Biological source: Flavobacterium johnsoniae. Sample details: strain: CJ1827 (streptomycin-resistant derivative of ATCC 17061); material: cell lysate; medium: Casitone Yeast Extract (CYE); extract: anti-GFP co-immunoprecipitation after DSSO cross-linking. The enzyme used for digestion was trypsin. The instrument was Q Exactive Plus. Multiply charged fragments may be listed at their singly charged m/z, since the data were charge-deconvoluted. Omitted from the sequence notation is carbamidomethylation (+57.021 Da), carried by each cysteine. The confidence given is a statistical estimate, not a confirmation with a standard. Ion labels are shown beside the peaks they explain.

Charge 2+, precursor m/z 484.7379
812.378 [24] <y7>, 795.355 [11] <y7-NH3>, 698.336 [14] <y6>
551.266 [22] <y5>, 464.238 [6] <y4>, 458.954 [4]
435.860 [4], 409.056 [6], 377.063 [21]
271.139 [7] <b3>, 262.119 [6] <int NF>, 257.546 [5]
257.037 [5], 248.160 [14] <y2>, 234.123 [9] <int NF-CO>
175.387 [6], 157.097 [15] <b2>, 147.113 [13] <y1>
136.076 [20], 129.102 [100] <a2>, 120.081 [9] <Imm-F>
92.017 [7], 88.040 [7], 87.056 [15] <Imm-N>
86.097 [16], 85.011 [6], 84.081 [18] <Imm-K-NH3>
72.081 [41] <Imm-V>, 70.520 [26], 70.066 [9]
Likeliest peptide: GVNFSSETK
Estimated confidence: 99%
PTMs: none
Share of listed intensity explained: 69%
Backbone bonds with an ion: 6 of 8
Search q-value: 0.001
Source protein: Gliding motility-associated C-terminal domain-containing protein (SAMN05444388_108158, A0A1M5RHW8)
Location: 5305-5313
Precursor neutral mass: 967.461 Da
Specificity: one end was not made by the enzyme
Order not shown by the fragments: G1-V2, S6-E7